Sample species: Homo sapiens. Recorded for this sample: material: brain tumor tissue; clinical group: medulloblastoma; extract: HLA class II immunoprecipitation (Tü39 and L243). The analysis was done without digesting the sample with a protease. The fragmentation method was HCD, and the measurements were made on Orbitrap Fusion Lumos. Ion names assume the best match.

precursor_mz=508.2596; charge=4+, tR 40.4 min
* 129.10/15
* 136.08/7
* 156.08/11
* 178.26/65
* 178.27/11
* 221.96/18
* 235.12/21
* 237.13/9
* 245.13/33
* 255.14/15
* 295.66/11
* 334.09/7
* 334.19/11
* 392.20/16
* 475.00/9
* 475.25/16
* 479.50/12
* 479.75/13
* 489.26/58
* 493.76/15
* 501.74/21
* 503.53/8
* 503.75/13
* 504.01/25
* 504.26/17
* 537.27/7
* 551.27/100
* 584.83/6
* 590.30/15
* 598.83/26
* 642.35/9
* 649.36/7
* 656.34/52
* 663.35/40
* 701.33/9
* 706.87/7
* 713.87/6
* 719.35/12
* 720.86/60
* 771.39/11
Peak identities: {"b9^2+": 551.27, "b12^2+": 720.86, "y4": 489.26, "b11^2+": 656.34, "y4^2+": 245.13, "parent-17^4+": 504.01, "internal PH": 235.12, "b8^2+": 501.74, "parent-17^4+ 13C": 504.26, "y3": 392.20, "y5": 590.30, "y2": 255.14, "y16^4+ 13C": 479.75, "y6": 719.35, "y16^4+": 479.50, "b13^2+": 771.39, "internal PHV": 334.19, "y1": 156.08, "y5^2+": 295.66, "y2-18": 237.13, "y6-18": 701.33, "imm(Y)": 136.08}
Top hit: DPANRRYEVPLETPHVH
Probability correct: 0.99
Other candidates: nothing close
Chemical formula: C89H136N28O27
Precursor mass error: -1.8 ppm
Bond coverage: 9 of 16
From protein: Lysosomal alpha-glucosidase (GAA, P10253)
Residues: 185-201
Protein's organism: Homo sapiens
Measured neutral mass: 2029.009 Da